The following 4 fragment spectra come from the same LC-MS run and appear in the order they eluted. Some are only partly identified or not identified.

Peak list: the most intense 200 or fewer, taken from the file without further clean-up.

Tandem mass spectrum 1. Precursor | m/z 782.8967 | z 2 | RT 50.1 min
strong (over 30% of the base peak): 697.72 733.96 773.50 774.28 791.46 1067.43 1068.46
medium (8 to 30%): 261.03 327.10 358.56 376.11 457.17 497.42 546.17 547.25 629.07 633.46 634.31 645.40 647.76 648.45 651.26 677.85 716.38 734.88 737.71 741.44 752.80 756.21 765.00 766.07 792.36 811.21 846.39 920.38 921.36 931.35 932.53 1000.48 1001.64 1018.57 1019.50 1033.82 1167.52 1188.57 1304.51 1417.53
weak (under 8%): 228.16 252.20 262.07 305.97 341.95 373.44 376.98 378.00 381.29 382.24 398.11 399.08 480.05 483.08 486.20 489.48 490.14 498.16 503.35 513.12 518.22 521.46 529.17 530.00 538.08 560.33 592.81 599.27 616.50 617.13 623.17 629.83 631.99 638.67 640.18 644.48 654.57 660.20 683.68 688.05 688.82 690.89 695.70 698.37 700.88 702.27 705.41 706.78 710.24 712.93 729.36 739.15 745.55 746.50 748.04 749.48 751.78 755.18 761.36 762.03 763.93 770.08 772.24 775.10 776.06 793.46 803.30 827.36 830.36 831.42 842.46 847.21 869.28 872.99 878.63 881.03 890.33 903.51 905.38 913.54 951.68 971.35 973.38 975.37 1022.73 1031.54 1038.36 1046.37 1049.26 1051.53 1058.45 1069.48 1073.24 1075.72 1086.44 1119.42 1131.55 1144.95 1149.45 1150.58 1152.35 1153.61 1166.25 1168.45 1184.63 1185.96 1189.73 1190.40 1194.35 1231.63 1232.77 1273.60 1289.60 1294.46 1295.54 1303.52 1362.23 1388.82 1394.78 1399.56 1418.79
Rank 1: AVVQVFEGTSGIDN[Deamidated]K
Probability correct: 0.30
Other possibilities: anything else 0.70
Ions assigned:
  252.20 b3-H2O
  490.14 y4
  497.42 b5
  547.25 y5
  634.31 y6
  644.48 b6
  648.45 y12++
  697.72 y13++
  792.36 y8
  793.46 y8 isotope
  830.36 b8
  913.54 b9-H2O
  921.36 y9
  931.35 b9
  1000.48 b10-H2O
  1001.64 b10-H2O isotope
  1018.57 b10
  1068.46 y10
  1069.48 y10 isotope
  1167.52 y11
  1168.45 y11 isotope
  1188.57 b12
  1189.73 b12 isotope

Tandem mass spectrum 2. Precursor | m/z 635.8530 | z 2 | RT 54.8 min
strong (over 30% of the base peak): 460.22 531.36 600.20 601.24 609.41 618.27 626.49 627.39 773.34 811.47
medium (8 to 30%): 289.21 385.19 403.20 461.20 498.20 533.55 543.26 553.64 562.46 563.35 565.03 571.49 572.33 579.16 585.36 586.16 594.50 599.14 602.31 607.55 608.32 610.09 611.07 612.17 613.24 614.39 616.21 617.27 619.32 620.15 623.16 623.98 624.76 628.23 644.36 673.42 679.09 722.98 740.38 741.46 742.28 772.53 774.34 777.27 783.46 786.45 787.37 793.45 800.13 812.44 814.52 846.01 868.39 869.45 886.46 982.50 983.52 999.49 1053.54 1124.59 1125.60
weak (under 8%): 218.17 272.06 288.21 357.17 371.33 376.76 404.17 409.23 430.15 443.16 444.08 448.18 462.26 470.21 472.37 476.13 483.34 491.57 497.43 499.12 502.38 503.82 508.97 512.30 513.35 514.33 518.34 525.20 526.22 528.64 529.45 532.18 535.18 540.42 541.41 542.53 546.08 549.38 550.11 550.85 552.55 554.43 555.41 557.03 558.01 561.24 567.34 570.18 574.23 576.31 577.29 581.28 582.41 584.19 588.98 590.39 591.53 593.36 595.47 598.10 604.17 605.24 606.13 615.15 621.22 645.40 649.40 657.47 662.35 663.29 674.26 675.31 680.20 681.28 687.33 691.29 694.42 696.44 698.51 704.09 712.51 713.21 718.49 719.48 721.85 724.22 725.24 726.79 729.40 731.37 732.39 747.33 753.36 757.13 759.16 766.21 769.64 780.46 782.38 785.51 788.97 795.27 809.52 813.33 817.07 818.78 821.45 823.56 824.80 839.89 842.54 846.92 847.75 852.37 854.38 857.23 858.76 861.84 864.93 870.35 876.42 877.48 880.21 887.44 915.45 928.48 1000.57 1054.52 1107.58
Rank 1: AAELLELAGNAAK
Probability correct: 0.50
Other possibilities: AAEILELAGNAAK 0.50
Ions assigned (first sequence):
  218.17 y2
  272.06 b3
  289.21 y3
  357.17 a4
  385.19 b4
  403.20 y4
  404.17 y4 isotope
  460.22 y5
  461.20 y5 isotope
  498.20 b5
  499.12 b5 isotope
  531.36 y6
  532.18 y6 isotope
  565.03 y11++
  600.20 y12++
  626.49 p-H2O++
  644.36 y7
  645.40 y7 isotope
  740.38 b7
  741.46 b7 isotope
  773.34 y8
  774.34 y8 isotope
  793.45 b8-H2O
  811.47 b8
  812.44 b8 isotope
  868.39 b9
  886.46 y9
  887.44 y9 isotope
  982.50 b10
  983.52 b10 isotope
  999.49 y10
  1000.57 y10 isotope
  1053.54 b11
  1054.52 b11 isotope
  1107.58 b12-NH3
  1124.59 b12
  1125.60 b12 isotope

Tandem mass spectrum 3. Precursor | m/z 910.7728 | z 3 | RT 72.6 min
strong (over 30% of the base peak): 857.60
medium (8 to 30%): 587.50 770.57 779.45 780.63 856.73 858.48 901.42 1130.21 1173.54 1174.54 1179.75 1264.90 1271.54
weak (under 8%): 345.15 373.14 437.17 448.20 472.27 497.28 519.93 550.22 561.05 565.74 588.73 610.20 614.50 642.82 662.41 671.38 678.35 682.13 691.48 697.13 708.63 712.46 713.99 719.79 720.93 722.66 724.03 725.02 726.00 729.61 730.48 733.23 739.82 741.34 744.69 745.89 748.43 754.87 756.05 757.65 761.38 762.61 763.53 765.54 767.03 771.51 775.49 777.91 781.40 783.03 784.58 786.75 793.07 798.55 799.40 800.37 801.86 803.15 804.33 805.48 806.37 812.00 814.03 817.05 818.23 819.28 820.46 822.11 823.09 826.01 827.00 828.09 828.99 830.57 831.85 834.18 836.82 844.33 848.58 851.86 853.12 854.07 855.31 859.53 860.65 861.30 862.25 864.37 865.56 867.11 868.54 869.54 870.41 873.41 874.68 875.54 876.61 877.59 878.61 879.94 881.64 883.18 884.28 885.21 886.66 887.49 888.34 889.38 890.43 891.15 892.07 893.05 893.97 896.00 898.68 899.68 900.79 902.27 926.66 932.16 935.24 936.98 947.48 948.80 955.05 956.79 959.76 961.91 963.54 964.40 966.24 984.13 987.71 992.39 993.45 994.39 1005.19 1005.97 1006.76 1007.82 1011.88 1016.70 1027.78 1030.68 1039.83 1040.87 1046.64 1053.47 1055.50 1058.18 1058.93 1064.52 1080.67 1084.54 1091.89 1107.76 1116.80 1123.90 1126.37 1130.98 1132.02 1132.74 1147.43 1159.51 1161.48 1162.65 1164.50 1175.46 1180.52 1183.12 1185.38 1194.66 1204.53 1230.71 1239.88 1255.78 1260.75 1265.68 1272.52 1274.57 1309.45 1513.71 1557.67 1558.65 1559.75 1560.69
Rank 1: TTGIVMDSGDGVSHTVPIYEGFTLPH
Probability correct: 0.99
Ions assigned:
  587.50 y10++
  671.38 y6
  770.57 b16-H2O++
  779.45 b16++
  800.37 y7
  1130.21 y21++
  1173.54 y10
  1174.54 y10 isotope
  1179.75 y22++
  1264.90 y24++
  1557.67 b16
  1558.65 b16 isotope

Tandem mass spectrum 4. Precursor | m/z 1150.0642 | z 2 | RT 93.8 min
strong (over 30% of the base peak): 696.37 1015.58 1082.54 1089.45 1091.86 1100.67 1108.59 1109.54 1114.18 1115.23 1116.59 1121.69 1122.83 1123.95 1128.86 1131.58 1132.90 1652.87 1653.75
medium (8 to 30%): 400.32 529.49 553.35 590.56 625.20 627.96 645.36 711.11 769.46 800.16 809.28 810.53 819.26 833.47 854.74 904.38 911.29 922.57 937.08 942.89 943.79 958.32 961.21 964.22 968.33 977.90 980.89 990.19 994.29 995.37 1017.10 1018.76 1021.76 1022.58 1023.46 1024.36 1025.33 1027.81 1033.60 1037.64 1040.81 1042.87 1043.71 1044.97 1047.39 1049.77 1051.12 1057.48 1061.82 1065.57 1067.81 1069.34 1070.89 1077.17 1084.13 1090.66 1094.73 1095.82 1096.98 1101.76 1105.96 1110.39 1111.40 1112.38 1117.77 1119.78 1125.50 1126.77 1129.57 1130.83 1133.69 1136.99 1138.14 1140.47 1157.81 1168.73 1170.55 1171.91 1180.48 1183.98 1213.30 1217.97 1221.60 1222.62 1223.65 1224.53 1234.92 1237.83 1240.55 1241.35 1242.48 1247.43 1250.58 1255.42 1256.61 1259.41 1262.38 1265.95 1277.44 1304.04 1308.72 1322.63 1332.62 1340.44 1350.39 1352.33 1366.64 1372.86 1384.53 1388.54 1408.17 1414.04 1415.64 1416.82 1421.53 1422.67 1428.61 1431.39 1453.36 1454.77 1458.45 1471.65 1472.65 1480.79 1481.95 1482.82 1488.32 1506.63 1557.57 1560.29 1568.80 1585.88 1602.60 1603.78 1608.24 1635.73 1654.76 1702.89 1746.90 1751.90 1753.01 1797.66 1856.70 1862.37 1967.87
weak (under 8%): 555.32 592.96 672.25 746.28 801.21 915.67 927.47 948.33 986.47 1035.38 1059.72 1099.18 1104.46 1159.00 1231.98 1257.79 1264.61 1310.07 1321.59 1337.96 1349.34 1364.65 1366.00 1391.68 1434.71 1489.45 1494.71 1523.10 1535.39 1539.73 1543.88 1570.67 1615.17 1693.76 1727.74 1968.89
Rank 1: SQDSEVGDGTTTVVLLAAEFMK with an M+1 precursor
Probability correct: 0.60
Other possibilities: anything else 0.40
Ions assigned:
  625.20 y5
  696.37 y6
  809.28 y7
  922.57 y8
  948.33 a10
  958.32 b10-H2O
  1140.47 p-H2O++
  1221.60 y11
  1222.62 y11 isotope
  1277.44 b13
  1322.63 y12
  1471.65 b15-H2O
  1472.65 b15-NH3
  1480.79 y14
  1481.95 y14 isotope
  1652.87 y16
  1727.74 b18-NH3
  1751.90 y17
  1753.01 y17 isotope
  1967.87 y19
  1968.89 y19 isotope

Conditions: Only two runs are present: one labelled as a control and one labelled 'PDSSalt', probably a salt treatment or a different sample type. The enzyme used for digestion was trypsin. Fragmentation type: CID. MS2 resolution: low (0.5 m/z tolerance).